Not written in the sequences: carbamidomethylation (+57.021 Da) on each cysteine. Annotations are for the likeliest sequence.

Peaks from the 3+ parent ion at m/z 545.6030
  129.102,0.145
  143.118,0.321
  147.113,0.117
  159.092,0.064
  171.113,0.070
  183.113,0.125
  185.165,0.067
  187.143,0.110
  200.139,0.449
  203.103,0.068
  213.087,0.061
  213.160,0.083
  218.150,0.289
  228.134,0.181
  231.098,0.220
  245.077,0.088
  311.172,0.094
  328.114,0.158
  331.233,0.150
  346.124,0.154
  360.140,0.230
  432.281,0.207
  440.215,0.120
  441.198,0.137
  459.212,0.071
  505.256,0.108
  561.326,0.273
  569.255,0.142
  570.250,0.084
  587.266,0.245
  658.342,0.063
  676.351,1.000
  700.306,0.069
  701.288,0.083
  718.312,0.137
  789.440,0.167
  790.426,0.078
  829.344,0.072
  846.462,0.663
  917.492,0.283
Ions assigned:
  129.102 y(1)-H2O+
  143.118 internal GL-CO
  147.113 y(1)+
  171.113 internal GL
  200.139 a(2)+
  203.103 internal TE-CO
  213.087 internal TE-H2O
  218.150 y(2)+
  228.134 b(2)+
  231.098 internal TE
  245.077 internal DE
  311.172 b(3)-H2O+
  328.114 internal DET-H2O
  331.233 y(3)+
  346.124 internal DET
  360.140 internal TEE
  432.281 y(4)+
  440.215 b(4)-H2O+
  441.198 b(4)-NH3+
  561.326 y(5)+
  569.255 b(5)-H2O+
  587.266 b(5)+
  658.342 y(6)-H2O+
  676.351 y(6)+
  701.288 b(6)-NH3+
  718.312 b(6)+
  789.440 y(7)+
  829.344 b(8)-NH3+
  846.462 y(8)+
  917.492 y(9)+
Shortlist:
  NLTEEMAGLDETIAK: almost certain, 99%
PTMs: none; Backbone bonds with an ion: 11 of 14; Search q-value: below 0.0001; Order taken from the database: N1-L2, T3-E5

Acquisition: This one is from Mus musculus. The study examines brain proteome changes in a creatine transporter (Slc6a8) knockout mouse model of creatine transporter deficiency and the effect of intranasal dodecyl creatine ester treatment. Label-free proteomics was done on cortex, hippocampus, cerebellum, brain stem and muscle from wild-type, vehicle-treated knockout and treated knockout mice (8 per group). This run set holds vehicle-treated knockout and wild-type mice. Peptides were generated by digestion with trypsin. Spectra were acquired by HCD fragmentation; the instrument was Q Exactive HF.